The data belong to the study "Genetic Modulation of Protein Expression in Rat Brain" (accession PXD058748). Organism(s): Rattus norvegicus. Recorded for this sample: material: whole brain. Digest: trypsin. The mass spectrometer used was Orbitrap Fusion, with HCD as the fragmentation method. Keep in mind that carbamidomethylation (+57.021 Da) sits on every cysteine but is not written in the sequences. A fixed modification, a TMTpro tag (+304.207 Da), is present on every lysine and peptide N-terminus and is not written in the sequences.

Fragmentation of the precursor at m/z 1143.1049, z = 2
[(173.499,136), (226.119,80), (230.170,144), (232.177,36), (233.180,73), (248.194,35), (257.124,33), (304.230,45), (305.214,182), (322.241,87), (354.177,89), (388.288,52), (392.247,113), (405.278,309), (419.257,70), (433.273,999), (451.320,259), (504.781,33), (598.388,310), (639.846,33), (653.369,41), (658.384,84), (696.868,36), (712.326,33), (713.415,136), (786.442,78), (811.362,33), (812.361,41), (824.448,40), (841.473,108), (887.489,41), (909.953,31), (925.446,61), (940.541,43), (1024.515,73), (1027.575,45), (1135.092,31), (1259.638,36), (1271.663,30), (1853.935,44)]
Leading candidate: QPQQTQENSVQDFK
Chance of being right: 99%
Mods: only the fixed ones
Elemental formula: C86[13C]14H159N23[15N]4O33
Precursor mass error: +0.3 ppm
Backbone bonds with an ion: 10 of 13
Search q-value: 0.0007
Ion assignments: 433.273 b(1), 598.388 y(2), 405.278 a(1), 451.320 y(1), 305.214 whole tag, 713.415 y(3), 841.473 y(4), 354.177 internal PQQ, 658.384 b(3), 226.119 internal PQ, 786.442 b(4), 1027.575 y(6), 940.541 y(5), 887.489 b(5), 824.448 y(4)-NH3, 257.124 internal QQ, 712.326 internal PQQTQE